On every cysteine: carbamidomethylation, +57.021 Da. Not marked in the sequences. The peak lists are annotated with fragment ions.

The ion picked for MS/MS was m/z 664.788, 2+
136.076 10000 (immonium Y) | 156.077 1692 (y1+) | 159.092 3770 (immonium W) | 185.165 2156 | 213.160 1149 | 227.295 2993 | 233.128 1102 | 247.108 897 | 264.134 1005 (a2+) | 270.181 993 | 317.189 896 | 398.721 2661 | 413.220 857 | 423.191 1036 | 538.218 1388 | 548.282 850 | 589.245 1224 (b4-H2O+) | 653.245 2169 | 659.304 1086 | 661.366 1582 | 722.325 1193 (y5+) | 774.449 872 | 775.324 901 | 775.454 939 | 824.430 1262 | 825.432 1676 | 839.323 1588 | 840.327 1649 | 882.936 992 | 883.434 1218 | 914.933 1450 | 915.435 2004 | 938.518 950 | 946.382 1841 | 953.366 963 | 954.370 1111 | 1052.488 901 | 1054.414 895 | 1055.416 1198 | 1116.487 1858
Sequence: QYWEYQFQH
Estimated confidence: 35%
Observed mass: 1327.561 Da

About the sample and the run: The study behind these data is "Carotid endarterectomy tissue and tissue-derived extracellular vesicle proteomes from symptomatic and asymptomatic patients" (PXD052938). Biological source: Homo sapiens. The peptides result from digestion with trypsin. Instrument = Orbitrap Exploris 480; fragmentation = HCD.